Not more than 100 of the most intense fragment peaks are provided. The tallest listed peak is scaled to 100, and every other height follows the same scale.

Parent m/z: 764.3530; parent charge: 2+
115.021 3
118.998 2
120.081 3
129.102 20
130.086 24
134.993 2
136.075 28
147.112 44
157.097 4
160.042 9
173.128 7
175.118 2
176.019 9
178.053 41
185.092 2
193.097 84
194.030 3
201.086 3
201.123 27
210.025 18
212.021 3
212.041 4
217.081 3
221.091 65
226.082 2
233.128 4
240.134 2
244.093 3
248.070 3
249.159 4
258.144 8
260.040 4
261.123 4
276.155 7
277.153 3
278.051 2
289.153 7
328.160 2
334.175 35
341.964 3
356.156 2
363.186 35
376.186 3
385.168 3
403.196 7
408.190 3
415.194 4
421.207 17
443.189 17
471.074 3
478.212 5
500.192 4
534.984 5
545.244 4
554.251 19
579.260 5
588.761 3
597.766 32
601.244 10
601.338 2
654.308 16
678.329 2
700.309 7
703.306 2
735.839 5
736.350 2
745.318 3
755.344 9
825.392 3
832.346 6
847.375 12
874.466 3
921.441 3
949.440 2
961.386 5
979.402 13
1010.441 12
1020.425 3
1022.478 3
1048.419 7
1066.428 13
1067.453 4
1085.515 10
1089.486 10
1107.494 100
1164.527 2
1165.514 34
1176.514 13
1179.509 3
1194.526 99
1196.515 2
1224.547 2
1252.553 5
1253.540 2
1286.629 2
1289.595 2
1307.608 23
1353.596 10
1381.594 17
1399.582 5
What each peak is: -
Best hit: unassigned
Precursor neutral mass: 1526.691 Da

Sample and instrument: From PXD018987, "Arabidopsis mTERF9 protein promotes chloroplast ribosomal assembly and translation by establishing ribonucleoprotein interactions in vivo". Taxon: Arabidopsis thaliana. Protease for the digest: trypsin. The experiment used Q Exactive as its mass spectrometer.